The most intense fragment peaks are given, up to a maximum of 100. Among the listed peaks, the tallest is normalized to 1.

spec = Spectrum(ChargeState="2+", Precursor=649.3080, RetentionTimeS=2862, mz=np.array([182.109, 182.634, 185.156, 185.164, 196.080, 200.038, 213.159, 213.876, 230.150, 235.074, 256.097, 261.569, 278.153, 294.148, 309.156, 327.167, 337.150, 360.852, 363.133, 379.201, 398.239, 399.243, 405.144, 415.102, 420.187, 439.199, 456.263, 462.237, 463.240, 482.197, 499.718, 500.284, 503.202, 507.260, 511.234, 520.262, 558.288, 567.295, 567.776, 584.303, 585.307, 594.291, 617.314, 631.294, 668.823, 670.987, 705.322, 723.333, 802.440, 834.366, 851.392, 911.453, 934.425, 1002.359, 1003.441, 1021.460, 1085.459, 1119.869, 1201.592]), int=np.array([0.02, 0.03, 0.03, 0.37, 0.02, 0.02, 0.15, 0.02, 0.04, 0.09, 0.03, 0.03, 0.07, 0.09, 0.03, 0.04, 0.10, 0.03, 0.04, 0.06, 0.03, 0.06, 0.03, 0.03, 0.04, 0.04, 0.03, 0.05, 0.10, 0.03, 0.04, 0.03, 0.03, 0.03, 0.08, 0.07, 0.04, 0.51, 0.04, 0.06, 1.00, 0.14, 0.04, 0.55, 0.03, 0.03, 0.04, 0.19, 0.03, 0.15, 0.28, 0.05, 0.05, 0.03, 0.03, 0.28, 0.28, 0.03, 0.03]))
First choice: VLSM[Oxidation]QESQTMK
How sure: 99%
Could also be: none found
Modifications: oxidation on M4; Formula: C52H92N14O20S2; Explained intensity: 38%; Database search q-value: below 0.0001; Source protein: Aspartate/prephenate aminotransferase (CT0966, Q8KDS8); Residues: 14-24; Protein's organism: Chlorobaculum tepidum; Precursor neutral mass: 1296.601 Da
Peaks accounted for: a2 at 185.164; b2 at 213.159; y2 at 278.153; int. SM[Oxidation]Q at 363.133; y3 at 379.201; int. M[Oxidation]QE at 405.144; y8++ at 499.718; y4 at 507.260; y5 at 594.291; prec-CH4SO++ at 617.314; y6-H2O at 705.322; y6 at 723.333; y7-NH3 at 834.366; y7 at 851.392; y8-CH4SO at 934.425; b9-NH3 at 1003.441; y9-CH4SO at 1021.460; y9 at 1085.459

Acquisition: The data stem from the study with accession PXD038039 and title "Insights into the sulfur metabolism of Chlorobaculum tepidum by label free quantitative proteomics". The sample analysed here came from Chlorobaculum tepidum TLS. The sample: material: whole cell lysate; time: 40 hours post incubation. Digested with trypsin. The method of fragmentation was HCD.